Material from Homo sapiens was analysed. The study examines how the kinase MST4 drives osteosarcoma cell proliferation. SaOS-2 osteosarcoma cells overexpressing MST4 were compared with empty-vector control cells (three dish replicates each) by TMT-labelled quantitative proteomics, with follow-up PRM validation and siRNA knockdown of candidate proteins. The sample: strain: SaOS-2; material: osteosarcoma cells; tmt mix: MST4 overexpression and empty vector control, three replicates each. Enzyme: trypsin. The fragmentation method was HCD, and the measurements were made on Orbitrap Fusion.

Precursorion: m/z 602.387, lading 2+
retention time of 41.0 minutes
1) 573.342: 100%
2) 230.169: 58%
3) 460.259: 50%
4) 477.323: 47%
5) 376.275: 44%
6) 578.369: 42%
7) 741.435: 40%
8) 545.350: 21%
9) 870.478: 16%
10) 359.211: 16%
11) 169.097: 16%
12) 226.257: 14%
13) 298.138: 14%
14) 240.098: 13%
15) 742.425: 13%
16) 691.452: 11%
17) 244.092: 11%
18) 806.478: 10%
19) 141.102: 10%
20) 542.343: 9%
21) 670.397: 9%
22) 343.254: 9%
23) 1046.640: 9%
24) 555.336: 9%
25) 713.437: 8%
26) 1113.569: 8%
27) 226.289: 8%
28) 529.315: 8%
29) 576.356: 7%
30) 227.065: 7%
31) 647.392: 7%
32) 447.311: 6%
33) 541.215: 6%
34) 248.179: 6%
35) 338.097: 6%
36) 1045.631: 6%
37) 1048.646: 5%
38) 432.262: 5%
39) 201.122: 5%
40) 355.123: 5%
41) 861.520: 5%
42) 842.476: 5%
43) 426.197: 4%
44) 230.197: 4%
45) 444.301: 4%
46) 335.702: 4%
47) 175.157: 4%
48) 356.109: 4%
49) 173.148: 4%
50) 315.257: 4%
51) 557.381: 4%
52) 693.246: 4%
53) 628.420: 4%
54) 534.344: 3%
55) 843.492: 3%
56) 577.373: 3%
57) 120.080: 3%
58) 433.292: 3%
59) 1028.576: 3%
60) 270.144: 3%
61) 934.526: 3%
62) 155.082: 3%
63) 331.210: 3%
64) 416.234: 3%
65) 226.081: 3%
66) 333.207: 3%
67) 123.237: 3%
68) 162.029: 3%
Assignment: (tmt)-LTLAEAK(tmt), fairly confident
PTMs: a TMT 6/10/11-plex tag on the N-terminus and a TMT 6/10/11-plex tag on K7; Calculated monoisotopic mass: 1202.7640 Da; Order not shown by the fragments: none
Ion assignments: cleaved tag at 230.169, y1 at 376.275, b1 at 343.254, y3 at 576.356, y4 at 647.392, y2 at 447.311, y6 at 861.520, b2 at 444.301, a1 at 315.257, b3 at 557.381, b4 at 628.420